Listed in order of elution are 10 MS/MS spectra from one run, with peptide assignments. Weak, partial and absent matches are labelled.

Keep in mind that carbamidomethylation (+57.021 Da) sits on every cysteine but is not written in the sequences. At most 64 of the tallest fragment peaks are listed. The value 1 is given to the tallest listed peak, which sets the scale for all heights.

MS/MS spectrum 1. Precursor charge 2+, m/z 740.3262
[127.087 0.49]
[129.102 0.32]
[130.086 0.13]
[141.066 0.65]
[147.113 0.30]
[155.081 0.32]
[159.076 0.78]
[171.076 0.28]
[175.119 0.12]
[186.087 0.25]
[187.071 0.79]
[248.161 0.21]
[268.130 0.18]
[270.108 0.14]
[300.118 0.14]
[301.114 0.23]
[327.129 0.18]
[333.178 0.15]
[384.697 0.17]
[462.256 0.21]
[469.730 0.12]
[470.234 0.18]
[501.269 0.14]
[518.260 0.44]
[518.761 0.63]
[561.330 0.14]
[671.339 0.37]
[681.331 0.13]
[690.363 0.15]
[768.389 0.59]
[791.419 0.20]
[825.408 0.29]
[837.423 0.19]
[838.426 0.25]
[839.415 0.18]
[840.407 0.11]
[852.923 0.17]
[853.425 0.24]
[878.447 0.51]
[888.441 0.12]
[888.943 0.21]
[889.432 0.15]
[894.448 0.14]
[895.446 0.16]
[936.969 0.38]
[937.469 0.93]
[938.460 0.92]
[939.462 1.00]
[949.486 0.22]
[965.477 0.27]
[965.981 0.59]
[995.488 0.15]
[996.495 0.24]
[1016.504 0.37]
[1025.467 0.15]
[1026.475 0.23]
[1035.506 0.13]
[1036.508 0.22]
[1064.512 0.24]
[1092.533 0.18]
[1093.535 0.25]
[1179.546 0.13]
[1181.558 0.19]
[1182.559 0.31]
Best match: GGADDN(deam)GSTEIDVTK
Conf.: high, 90%
Formula: C58H94N16O29
Bonds covered: 7 of 14
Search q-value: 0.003
Precursor neutral mass: 1478.638 Da
Residues whose order the peaks leave open: G1-A3, G7-I11, D12-V13
Identified fragments: y1-H2O 129.102, y1-NH3 130.086, y1 147.113, b3 186.087, y2 248.161, b4 301.114, y4 462.256, y9 949.486, y10 1064.512, y11 1179.546

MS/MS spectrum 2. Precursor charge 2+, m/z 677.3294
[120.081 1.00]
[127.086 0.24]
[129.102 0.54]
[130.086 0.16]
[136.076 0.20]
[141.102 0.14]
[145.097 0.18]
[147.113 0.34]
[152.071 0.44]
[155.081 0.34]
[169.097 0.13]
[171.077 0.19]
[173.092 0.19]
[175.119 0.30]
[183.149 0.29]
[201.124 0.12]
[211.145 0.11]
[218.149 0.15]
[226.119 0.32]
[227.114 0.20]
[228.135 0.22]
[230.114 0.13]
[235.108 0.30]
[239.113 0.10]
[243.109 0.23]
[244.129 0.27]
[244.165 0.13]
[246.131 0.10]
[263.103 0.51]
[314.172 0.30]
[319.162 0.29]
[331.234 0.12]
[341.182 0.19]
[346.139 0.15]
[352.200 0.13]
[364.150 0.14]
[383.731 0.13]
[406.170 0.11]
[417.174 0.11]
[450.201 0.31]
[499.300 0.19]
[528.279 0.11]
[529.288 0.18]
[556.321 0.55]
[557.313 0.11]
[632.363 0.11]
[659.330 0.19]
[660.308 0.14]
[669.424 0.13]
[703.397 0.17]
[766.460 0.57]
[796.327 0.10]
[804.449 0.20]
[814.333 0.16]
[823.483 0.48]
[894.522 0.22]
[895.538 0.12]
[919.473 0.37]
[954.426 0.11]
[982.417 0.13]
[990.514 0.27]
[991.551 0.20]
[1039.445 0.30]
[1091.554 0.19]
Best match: unidentified
Precursor neutral mass: 1352.644 Da

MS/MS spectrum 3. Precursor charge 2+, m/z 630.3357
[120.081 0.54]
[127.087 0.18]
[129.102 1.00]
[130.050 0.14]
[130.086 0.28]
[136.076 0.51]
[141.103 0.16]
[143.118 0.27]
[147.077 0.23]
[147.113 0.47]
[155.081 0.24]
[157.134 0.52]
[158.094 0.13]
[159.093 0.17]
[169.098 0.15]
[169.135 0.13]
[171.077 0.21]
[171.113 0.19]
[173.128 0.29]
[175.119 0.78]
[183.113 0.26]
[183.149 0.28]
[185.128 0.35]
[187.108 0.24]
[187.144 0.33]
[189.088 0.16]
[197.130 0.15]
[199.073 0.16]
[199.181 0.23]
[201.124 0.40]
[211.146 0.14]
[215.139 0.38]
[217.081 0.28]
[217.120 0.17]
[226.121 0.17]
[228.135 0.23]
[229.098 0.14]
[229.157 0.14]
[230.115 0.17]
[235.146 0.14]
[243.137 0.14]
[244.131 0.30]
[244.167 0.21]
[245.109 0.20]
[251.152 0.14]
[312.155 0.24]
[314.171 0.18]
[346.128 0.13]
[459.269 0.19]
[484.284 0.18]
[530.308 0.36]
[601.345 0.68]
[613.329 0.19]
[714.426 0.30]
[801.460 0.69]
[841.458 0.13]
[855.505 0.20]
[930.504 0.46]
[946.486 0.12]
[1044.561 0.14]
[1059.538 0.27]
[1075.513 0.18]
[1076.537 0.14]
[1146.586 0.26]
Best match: LSEESLAANVAR
Conf.: very high, 99%
Formula: C52H90N16O20
Bonds covered: 9 of 11
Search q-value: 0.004
Precursor neutral mass: 1258.657 Da
Residues whose order the peaks leave open: N9-A11
Identified fragments: y1-NH3 158.094, a2 173.128, y1 175.119, b2-H2O 183.113, b2 201.124, b3-H2O 312.155, int. SEE 346.128, y4 459.269, y5 530.308, y6 601.345, y7 714.426, y8 801.460, y9 930.504, y10 1059.538, y11 1146.586

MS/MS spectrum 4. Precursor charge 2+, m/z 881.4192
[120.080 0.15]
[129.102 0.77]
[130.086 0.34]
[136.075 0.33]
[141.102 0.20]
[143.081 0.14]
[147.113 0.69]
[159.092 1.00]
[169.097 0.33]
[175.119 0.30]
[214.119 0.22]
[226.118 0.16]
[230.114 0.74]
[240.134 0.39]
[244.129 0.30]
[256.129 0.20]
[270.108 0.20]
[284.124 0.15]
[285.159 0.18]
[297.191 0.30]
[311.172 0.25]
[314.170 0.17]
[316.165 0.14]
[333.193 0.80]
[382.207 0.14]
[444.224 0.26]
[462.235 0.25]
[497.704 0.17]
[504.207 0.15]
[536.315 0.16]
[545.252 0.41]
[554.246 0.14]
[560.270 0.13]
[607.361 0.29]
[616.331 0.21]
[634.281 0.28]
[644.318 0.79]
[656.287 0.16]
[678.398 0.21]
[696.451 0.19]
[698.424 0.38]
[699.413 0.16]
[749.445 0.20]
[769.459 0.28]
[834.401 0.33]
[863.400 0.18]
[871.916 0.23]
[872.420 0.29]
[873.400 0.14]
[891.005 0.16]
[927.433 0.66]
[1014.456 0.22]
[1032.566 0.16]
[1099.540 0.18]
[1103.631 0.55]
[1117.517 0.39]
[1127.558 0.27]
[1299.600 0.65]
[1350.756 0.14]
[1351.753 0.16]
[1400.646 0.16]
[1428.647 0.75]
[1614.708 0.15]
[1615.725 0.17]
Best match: RMGAEVPADSLGDEWK picked at isotope +1
Conf.: very high, 99%
Formula: C75H117N21O26S
Bonds covered: 8 of 15
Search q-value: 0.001
Precursor neutral mass: 1760.824 Da (M+1 peak)
Residues whose order the peaks leave open: R1-E5, P7-D9, G12-D13
Identified fragments: y1-H2O 129.102, y1-NH3 130.086, int. PA-CO 141.102, y1 147.113, imm(W) 159.092, int. PA 169.097, int. PAD 284.124, y2-NH3 316.165, y2 333.193, y3-H2O 444.224, y3 462.235, b5 545.252, y5 634.281, b6 644.318, y7 834.401, prec-H2O 2+ 871.916, prec-H2O 2+ isotope 872.420, b9 927.433, b10 1014.456, y10 1117.517, b11 1127.558, b13 1299.600, a14 1400.646, b14 1428.647, b15 1614.708

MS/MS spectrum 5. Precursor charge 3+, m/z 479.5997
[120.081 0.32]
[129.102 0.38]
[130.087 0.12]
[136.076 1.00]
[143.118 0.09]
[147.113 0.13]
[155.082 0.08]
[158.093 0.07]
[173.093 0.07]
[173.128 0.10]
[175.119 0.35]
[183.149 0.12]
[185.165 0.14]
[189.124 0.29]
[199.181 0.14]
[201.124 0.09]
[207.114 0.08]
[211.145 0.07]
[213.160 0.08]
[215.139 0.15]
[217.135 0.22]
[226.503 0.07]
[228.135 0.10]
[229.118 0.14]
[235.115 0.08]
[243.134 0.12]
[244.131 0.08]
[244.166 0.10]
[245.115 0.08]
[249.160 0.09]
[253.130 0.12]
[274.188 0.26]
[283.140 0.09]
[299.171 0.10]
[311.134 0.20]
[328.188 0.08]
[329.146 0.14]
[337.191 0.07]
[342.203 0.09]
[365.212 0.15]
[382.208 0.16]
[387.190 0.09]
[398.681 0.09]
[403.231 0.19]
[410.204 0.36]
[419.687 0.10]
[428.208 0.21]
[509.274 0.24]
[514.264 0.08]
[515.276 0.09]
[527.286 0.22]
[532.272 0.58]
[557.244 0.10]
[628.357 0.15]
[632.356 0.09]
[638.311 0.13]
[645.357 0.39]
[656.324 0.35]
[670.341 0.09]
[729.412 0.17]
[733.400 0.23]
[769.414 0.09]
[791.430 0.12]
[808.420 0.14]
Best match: LKDSLAYLEEVR picked at isotope +1
Conf.: very high, 98%
Formula: C64H106N16O21
Bonds covered: 6 of 11
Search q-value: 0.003
Precursor neutral mass: 1435.777 Da (M+1 peak)
Residues whose order the peaks leave open: L1-A6
Identified fragments: imm(Y) 136.076, y1-NH3 158.093, y1 175.119, y2 274.188, int. DSLA 387.190, y3 403.231, y4-H2O 514.264, y4 532.272, y5 645.357, b7 791.430, y6 808.420

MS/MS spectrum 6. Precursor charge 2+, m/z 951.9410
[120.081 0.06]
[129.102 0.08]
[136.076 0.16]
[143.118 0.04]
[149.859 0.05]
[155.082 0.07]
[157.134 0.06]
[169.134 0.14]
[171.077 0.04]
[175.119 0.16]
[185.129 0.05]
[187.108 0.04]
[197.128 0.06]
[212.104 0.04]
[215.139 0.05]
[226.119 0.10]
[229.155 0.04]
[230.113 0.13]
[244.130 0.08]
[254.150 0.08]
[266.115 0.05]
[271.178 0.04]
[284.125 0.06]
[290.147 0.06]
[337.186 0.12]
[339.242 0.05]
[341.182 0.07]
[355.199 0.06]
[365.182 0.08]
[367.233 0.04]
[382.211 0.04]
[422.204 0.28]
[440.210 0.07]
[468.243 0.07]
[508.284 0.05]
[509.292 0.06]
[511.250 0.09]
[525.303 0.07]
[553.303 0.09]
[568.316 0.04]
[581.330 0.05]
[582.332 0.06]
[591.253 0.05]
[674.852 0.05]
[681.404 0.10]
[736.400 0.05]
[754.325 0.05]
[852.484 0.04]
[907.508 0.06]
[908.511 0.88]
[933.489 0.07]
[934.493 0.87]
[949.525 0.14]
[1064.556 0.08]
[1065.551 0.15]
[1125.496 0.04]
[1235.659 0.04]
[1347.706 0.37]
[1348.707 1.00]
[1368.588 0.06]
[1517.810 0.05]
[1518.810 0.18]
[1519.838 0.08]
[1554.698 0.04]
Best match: AIYSVNEGNSLYWDDR picked at isotope +1
Conf.: moderate, 80%
Could also be: something unlisted [very low, 20%]
Precursor neutral mass: 1901.867 Da (M+1 peak)
Identified fragments: imm(Y) 136.076, a2 157.134, y1 175.119, b2 185.129, y2 290.147, y4 591.253, y5 754.325, y9 1125.496, y11 1368.588, y13 1554.698

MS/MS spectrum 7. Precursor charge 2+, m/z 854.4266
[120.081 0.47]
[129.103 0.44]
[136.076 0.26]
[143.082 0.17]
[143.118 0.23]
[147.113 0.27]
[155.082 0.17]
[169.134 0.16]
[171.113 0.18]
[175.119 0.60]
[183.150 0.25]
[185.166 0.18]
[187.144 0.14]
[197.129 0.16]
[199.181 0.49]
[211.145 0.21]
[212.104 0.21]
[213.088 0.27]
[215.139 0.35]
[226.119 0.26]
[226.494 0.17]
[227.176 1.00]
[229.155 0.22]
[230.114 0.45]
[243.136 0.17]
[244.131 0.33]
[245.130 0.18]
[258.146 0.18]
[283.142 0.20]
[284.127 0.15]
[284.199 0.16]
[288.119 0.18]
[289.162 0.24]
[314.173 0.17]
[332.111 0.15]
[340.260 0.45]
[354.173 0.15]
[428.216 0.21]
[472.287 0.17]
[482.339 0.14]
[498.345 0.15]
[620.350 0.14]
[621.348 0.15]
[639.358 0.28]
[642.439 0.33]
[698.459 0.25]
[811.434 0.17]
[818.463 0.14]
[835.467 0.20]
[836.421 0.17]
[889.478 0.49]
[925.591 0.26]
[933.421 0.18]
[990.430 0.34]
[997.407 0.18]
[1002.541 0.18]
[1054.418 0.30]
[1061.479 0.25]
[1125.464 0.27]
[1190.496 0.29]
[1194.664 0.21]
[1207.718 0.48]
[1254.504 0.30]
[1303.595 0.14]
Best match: ILLIEAGPSDFM(ox)DNR picked at isotope +1
Conf.: very high, 99%
Formula: C74H119N19O25S
Bonds covered: 8 of 14
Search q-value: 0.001
Precursor neutral mass: 1706.839 Da (M+1 peak)
Residues whose order the peaks leave open: P8-D13
Identified fragments: imm(F) 120.081, y1 175.119, a2 199.181, int. AGP 226.119, b2 227.176, y2 289.162, int. IEA 314.173, b3 340.260, y9-CH4SO 990.430, y8 997.407, y9 1054.418, y10 1125.464, y11 1254.504, y12-CH4SO 1303.595

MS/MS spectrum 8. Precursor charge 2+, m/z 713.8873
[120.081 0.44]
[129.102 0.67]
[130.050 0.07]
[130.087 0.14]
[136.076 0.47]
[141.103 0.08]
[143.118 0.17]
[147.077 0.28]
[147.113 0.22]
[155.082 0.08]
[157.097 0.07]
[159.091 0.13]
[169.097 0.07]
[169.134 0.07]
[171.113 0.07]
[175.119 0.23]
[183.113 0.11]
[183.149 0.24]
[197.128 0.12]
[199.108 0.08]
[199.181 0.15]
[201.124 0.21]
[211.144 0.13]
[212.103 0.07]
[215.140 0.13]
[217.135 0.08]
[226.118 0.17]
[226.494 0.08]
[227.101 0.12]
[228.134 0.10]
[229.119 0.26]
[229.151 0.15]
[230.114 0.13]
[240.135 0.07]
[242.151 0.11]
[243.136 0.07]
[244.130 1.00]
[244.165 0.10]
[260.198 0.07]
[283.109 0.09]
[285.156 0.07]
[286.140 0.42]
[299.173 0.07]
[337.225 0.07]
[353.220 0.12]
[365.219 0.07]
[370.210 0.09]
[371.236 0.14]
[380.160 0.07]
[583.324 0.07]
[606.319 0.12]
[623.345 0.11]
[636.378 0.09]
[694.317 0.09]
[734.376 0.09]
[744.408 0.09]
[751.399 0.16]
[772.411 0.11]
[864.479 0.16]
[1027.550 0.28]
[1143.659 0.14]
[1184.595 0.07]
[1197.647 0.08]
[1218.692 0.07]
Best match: LDGIYIQSFEIK picked at isotope +1
Conf.: very high, 99%
Formula: C67H104N14O20
Bonds covered: 8 of 11
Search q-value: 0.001
Precursor neutral mass: 1425.760 Da (M+1 peak)
Residues whose order the peaks leave open: L1-D2, S8-E10
Identified fragments: imm(F) 120.081, y1-H2O 129.102, y1-NH3 130.087, imm(Y) 136.076, y1 147.113, a2 201.124, b2 229.119, y2 260.198, b3 286.140, y3-H2O 371.236, y5-NH3 606.319, y5 623.345, y6-NH3 734.376, y6 751.399, y7 864.479, y8 1027.550, y10 1197.647

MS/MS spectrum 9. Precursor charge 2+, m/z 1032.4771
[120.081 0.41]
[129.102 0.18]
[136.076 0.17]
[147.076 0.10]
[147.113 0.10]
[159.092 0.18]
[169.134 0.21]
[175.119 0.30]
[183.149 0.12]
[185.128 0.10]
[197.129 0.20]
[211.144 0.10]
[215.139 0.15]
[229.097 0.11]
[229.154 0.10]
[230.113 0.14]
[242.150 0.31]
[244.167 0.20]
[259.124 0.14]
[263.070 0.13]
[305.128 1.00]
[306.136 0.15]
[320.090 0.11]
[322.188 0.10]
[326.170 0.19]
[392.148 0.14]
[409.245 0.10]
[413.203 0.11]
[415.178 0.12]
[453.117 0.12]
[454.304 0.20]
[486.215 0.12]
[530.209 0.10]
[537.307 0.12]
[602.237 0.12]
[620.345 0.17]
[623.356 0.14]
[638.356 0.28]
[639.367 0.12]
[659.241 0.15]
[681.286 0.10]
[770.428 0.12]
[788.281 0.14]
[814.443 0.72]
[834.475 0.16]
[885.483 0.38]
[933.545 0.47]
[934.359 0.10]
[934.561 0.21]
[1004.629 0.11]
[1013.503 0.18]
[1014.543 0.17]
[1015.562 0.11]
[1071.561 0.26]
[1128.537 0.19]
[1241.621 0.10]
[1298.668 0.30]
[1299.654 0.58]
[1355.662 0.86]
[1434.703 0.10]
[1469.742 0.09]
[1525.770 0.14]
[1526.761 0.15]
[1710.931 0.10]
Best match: unknown
Precursor neutral mass: 2062.940 Da

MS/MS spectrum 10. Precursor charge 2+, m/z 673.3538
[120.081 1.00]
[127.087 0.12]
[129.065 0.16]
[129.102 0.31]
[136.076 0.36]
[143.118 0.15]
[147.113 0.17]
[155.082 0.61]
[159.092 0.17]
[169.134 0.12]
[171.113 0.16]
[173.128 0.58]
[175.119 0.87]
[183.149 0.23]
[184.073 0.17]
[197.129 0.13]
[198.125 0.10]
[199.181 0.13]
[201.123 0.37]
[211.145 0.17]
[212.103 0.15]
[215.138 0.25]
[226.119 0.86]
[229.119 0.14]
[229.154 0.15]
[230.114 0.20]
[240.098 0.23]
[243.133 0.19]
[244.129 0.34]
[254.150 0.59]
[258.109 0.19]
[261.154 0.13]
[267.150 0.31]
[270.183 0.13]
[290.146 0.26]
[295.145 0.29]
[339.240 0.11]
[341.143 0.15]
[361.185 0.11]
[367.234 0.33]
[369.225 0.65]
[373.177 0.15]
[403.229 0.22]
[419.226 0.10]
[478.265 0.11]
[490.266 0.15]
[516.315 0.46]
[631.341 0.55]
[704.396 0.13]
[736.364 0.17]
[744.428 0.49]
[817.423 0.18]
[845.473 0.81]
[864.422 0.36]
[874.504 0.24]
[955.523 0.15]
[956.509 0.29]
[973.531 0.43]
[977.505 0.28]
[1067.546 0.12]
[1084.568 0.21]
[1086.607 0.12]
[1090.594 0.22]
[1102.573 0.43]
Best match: (carb)-SIEQTLDLLDR
Conf.: high, 85%
Could also be: something unlisted [very low, 15%]
Formula: C56H96N16O22
Bonds covered: 9 of 10
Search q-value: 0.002
Precursor neutral mass: 1344.693 Da
Residues whose order the peaks leave open: S1-I2
Identified fragments: y1 175.119, b2-H2O 226.119, b2 244.129, y2 290.146, y3 403.229, y8-H2O 2+ 478.265, y4 516.315, y5 631.341, y6 744.428, y7 845.473, y8-H2O 955.523, y8-NH3 956.509, y8 973.531, y9-H2O 1084.568, y9 1102.573

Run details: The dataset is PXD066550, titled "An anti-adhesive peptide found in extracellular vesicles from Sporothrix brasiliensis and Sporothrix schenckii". In terms of species, the sample is from Sporothrix sp. The proteins underwent trypsin digestion. Acquired on Orbitrap Exploris 480 with HCD.